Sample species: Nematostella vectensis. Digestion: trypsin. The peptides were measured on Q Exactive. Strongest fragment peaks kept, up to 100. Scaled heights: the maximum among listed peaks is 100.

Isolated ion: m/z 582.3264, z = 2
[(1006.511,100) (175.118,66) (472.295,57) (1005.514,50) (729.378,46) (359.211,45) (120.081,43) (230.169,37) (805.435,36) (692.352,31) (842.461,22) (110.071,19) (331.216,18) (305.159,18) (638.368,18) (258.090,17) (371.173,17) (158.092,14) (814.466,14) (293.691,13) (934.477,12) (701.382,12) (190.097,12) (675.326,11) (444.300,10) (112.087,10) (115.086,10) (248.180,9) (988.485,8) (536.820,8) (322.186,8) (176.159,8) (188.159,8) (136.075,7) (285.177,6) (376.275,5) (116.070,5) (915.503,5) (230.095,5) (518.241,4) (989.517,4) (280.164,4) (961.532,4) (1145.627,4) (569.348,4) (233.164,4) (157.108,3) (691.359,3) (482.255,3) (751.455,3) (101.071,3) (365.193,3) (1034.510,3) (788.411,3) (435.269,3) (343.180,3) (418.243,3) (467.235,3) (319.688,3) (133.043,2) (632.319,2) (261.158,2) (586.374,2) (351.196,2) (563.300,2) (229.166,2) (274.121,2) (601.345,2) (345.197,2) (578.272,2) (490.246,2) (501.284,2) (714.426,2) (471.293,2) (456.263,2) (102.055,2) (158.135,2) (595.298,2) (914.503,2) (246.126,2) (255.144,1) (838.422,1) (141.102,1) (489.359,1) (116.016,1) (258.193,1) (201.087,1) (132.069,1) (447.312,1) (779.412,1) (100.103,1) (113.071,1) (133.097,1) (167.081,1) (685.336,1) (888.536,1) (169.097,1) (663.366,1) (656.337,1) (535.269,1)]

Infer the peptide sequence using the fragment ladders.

Precursor m/z 582.3264 at 2+ works out to 1162.638 Da neutral mass.

y-ion ladder, read starting at the C-terminus, from H2O plus a proton (19.018):
y1 175.118: +156.100 = R
y2 322.186: +147.068 = F
y3 435.269: +113.083 = L/I
y4 595.298: +160.029 = C(+57.02)
y5 692.352: +97.054 = P
y6 805.435: +113.083 = L/I
Subtract the last y ion from the whole peptide (MH+): 358.21 = E with the terminal +229.16

b series from the N-terminal end, starting value H+ (1.007):
b1 359.211: +358.204 = E with the terminal +229.16
b2 472.295: +113.084 = L/I
b3 569.348: +97.053 = P
b4 729.378: +160.030 = C(+57.02)
b5 842.461: +113.083 = L/I
From the last b ion up to MH+ less water: 303.17 = a gap that may be F + R (this step gives no order)

Result: [+229.1629]-ELPC[+57.0215]IFR, 1162.637 Da (calculated). The mass differences alone cannot distinguish L from I.

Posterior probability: 99%
Peak identities:
mz,ion
102.055,Imm-E
112.087,Imm-R-NH3
120.081,Imm-F
133.043,Imm-C(cam)
157.108,y1-H2O
158.092,y1-NH3
175.118,y1
230.095,PC[+57.0215]-CO internal
230.169,intact tag
233.164,IF-CO internal
246.126,C[+57.0215]I-CO internal
258.090,PC[+57.0215] internal
261.158,IF internal
274.121,C[+57.0215]I internal
305.159,y2-NH3
322.186,y2
331.216,a1
359.211,b1
371.173,LPC[+57.0215] internal
418.243,y3-NH3
435.269,y3
444.300,a2
472.295,b2
518.241,PC[+57.0215]IF internal
569.348,b3
578.272,y4-NH3
595.298,y4
675.326,y5-NH3
692.352,y5
701.382,a4
729.378,b4
788.411,y6-NH3
805.435,y6
814.466,a5
842.461,b5